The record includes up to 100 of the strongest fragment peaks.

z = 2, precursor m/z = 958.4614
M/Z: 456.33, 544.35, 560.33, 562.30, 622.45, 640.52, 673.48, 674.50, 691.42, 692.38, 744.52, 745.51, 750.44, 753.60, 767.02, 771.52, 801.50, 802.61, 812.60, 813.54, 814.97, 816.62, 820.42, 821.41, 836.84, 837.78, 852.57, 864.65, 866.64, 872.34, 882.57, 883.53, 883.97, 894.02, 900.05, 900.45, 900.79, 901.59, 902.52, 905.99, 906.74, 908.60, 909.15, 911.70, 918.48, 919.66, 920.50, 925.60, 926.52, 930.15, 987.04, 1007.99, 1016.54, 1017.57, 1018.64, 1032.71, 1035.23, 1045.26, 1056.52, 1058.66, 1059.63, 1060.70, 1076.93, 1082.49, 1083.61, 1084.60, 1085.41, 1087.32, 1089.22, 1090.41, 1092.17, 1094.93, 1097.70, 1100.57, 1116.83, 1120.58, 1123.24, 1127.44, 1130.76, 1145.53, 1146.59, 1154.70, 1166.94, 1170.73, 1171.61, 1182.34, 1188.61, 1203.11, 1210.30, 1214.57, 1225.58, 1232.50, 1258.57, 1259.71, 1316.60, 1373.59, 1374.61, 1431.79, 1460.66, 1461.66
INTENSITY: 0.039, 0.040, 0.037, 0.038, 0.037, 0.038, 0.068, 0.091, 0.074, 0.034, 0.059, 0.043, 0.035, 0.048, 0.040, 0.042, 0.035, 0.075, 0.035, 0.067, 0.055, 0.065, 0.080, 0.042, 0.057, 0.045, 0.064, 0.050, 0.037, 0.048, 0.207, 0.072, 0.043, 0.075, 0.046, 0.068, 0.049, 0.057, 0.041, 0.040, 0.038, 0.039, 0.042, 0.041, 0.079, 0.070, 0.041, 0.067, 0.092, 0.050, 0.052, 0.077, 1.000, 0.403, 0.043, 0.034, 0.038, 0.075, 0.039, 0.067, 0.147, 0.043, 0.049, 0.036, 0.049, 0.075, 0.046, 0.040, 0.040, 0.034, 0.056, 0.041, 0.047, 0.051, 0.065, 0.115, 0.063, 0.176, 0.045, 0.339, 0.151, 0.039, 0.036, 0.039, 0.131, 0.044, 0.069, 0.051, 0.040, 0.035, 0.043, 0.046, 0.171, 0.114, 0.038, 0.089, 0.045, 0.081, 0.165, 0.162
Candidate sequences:
1. VLGSVSDLEPVEEADGDGK (prob. 99%)
Modifications: none; Monoisotopic mass: 1914.9058 Da; Precursor error: +1.3 ppm; Backbone bonds with an ion: 8 of 18; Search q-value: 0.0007; Precursor neutral mass: 1914.908 Da; Order not shown by the fragments: V1-V5, P10-V11, A14-K19
Annotation: y6 (562.30) | y7 (691.42) | y8 (820.42) | y10 (1016.54) | y11 (1145.53) | y12 (1258.57) | y13 (1373.59) | y14 (1460.66) | b5 (456.33) | b8 (771.52) | b9 (900.45) | b12 (1225.58) | y11-H2O (1127.44) | b9-H2O (882.57) | y7 iso1 (692.38) | y8 iso1 (821.41) | b9-H2O iso1 (883.53) | y10 iso1 (1017.57) | y11 iso1 (1146.59) | y12 iso1 (1259.71) | y13 iso1 (1374.61) | y14 iso1 (1461.66)

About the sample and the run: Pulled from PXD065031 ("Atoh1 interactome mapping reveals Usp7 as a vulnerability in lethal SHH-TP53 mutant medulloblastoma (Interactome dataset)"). Sample organism: Mus musculus. Sample details: material: SHH medulloblastoma tumor; health: SHH medulloblastoma; extract: Flag/HA tandem affinity purification, on-bead trypsin digest. Digest: trypsin. Instrument: LTQ Orbitrap Velos (fragmentation by CID). Low-resolution MS/MS; allow 0.5 m/z on fragment masses.